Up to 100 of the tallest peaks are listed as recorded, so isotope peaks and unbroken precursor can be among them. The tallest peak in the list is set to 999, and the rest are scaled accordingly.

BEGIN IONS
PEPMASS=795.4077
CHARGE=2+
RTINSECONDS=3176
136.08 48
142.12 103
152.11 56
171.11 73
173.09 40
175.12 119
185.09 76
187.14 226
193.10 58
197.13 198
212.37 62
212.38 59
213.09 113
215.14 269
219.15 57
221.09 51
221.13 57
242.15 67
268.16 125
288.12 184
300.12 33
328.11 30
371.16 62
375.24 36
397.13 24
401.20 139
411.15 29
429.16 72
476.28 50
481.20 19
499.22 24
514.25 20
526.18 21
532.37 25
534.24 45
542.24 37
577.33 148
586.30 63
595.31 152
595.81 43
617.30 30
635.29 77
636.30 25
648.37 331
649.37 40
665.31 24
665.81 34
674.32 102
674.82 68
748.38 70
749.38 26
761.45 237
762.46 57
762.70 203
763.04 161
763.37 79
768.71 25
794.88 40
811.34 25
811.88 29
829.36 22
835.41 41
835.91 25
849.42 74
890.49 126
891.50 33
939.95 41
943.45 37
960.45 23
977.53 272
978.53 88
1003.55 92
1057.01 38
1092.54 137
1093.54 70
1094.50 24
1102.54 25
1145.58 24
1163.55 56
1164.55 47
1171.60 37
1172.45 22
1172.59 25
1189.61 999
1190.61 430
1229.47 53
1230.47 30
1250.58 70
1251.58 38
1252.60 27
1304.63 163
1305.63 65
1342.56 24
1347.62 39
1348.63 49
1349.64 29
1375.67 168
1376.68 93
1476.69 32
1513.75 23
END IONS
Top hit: LTADPDSEIATTSLR
Estimated probability: 0.99
Not ruled out: -
Modifications: none | Precursor mass error: +4.0 ppm | Bond coverage: 11 of 14 | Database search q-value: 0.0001
Peak labels: int. TA (173.09) | y1 (175.12) | int. DP-CO (185.09) | a2 (187.14) | b2-H2O (197.13) | int. DP (213.09) | b2 (215.14) | b3-H2O (268.16) | int. TAD (288.12) | int. PDS (300.12) | int. DPD (328.11) | y3 (375.24) | b4 (401.20) | int. PDSE (429.16) | y4 (476.28) | int. PDSEI (542.24) | y5 (577.33) | y11-H2O^2+ (586.30) | y11^2+ (595.31) | y11^2+ 13C (595.81) | y6 (648.37) | y6 13C (649.37) | y7 (761.45) | y7 13C (762.46) | b8-H2O (811.34) | b8 (829.36) | y8 (890.49) | y8 13C (891.50) | y9 (977.53) | y9 13C (978.53) | y11-H2O (1171.60) | y11-NH3 (1172.59) | y11 (1189.61) | y11 13C (1190.61) | y12 (1304.63) | y12 13C (1305.63) | y13 (1375.67) | y13 13C (1376.68)

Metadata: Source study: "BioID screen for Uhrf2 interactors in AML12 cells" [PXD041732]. Sample: Mus musculus. Recorded for this sample: strain: AML12; material: hepatocyte cell line cells; genotype: doxycycline-inducible Uhrf2-BioID; treatment: doxycycline + MG-132; dose: doxycycline 10 ug/ml, MG-132 5 uM; medium: DMEM, 10% FBS, 1% penicillin/streptomycin, 50 uM biotin; extract: streptavidin pull-down of biotinylated proteins. The protease here was trypsin. Instrument = Q Exactive HF.